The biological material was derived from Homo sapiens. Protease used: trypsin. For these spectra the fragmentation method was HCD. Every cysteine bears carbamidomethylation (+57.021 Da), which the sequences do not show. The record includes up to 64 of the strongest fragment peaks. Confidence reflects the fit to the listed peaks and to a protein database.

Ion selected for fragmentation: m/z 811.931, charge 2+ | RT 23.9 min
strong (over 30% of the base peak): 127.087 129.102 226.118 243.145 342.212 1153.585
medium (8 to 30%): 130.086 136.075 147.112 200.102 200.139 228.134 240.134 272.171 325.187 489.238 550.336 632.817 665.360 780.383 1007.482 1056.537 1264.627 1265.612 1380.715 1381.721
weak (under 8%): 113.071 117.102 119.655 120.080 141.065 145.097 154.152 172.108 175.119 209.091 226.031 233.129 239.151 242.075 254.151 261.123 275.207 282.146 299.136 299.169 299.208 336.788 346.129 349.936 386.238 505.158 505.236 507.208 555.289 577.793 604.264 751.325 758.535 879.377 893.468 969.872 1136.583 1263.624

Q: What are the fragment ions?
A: y1 +K 147.112, y2 +K 275.207, y4 +FQ 550.336, y5 +D 665.360, y6 +D 780.383, y7 +L 893.468, y8 +Y 1056.537, y9 +P 1153.585, y11 +VQ 1380.715, b2 +(carb)-AK 243.145, b3 +V 342.212, y1-H2O 129.102, y1-NH3 130.086, y3-NH3 386.238, y10-H2O 1263.624, y10-NH3 1264.627, y10-NH3++ 632.817, b2-NH3 226.118, b3-NH3 325.187, int(VQ-CO) 200.139, int(VQ) 228.134, int(PY-CO) 233.129, int(PY) 261.123, int(YLDD) 507.208, int(PYLDDF) 751.325, immonium F 120.080, immonium Y 136.075, y11 isotope 1381.721

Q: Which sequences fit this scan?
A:
1. (carb)-AKVQPYLDDFQKK (confidence 0.99)

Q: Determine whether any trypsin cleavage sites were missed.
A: 2 in total, after K2 and K12.

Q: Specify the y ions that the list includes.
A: y1, y2, y4, y5, y6, y7, y8, y9 and y11.

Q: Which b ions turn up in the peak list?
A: b2 and b3.

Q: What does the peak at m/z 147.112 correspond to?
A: The ion y1 accounts for m/z 147.112: the last residue (K), charge 1+.